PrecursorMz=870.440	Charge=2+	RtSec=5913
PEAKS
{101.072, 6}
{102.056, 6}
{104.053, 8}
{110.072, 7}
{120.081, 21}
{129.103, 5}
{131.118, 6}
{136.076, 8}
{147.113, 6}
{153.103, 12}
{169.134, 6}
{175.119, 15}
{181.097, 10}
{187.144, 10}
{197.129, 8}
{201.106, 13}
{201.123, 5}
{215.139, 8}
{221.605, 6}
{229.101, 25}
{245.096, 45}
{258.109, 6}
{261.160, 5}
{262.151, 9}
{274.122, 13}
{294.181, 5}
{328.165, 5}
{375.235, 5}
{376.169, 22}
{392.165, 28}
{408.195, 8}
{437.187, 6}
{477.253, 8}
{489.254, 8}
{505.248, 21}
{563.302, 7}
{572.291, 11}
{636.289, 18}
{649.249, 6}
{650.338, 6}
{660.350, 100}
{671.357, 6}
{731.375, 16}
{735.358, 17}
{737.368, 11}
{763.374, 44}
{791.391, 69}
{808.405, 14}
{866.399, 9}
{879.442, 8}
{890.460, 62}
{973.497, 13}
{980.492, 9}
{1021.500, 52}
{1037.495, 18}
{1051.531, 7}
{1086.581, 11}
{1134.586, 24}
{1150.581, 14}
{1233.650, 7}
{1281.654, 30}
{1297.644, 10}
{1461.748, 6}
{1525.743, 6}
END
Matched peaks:
ion	m/z
y1	175.119
y2	262.151
y3	375.235
y5	563.302
y6	660.350
y7	791.391
y8	890.460
y9	1021.500
y10	1134.586
y11	1281.654
y13	1525.743
y13(2+)	763.374
b2	215.139
y4-NH3	489.254
y13-CH4SO	1461.748
y13-CH4SO(2+)	731.375
b2-H2O	197.129
b3-H2O	294.181
a2	187.144
MP-CO internal	201.106
IS internal	201.123
MP internal	229.101
PM[Oxidation] internal	245.096
FL internal	261.160
PM[Oxidation]F internal	392.165
M[Oxidation]FL internal	408.195
PM[Oxidation]FL internal	505.248
PM[Oxidation]FLM internal	636.289
PM[Oxidation]FLMV internal	735.358
imm. M	104.053
imm. F	120.081
Plausible peptides:
1) LTPM[Oxidation]FLMVMPGMISR (prob. 0.60)
2) LTPMFLM[Oxidation]VMPGMISR (prob. 0.35)
Same sequence; the site is what is uncertain.
From protein: Sodium/glucose cotransporter 2 (SLC5A2, P31639)
Location: 322-336
Taxon: Homo sapiens
Measured neutral mass: 1738.865 Da

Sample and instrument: The biological source of the sample is Homo sapiens. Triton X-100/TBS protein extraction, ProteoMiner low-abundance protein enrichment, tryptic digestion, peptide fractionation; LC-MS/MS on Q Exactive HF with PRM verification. Recorded for this sample: material: kidney tissue; method: LC-MS/MS, Q Exactive HF. Digestion enzyme: trypsin. Dissociation method: HCD.